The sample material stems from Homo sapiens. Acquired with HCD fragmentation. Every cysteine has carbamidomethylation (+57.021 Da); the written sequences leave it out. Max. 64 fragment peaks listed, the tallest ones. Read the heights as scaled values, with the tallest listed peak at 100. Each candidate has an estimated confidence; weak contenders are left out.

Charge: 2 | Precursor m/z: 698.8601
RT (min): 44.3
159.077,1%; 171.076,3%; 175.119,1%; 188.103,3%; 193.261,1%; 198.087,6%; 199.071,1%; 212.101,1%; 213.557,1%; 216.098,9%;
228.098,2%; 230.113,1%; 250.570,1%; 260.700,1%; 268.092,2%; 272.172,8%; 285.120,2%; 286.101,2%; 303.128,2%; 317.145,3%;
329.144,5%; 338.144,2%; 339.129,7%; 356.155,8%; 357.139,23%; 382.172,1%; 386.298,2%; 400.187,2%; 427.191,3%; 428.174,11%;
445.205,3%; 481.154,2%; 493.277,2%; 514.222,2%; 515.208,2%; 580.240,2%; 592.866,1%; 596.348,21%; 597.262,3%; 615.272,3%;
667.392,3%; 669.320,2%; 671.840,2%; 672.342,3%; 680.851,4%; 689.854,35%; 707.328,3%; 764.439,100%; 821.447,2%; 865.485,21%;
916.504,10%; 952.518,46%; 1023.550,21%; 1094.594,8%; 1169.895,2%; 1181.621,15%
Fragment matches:
175.119: y1 +R
272.172: y2 +P
596.348: y5 +PNL
667.392: y6 +A
764.439: y7 +P
865.485: y8 +T
952.518: y9 +S
1023.550: y10 +A
1094.594: y11 +A
1181.621: y12 +S
216.098: b2 +QS
303.128: b3 +S
445.205: b5 +AA
198.087: b2-H2O
199.071: b2-NH3
285.120: b3-H2O
286.101: b3-NH3
356.155: b4-H2O
357.139: b4-NH3
427.191: b5-H2O
428.174: b5-NH3
514.222: b6-H2O
515.208: b6-NH3
615.272: b7-H2O
188.103: a2
689.854: prec-H2O++
159.077: internal SA
212.101: internal PN
230.113: internal SAA
317.145: internal SSAA
493.277: internal PAPNL
Match: QSSAASTPAPNLPR [0.99]
Modified residues: none
Elemental formula: C58H97N19O21
Monoisotopic mass: 1395.7106 Da
Bond coverage: 10 of 13
Protein match: Multivesicular body subunit 12B (MVB12B, Q9H7P6)
Observed mass: 1395.706 Da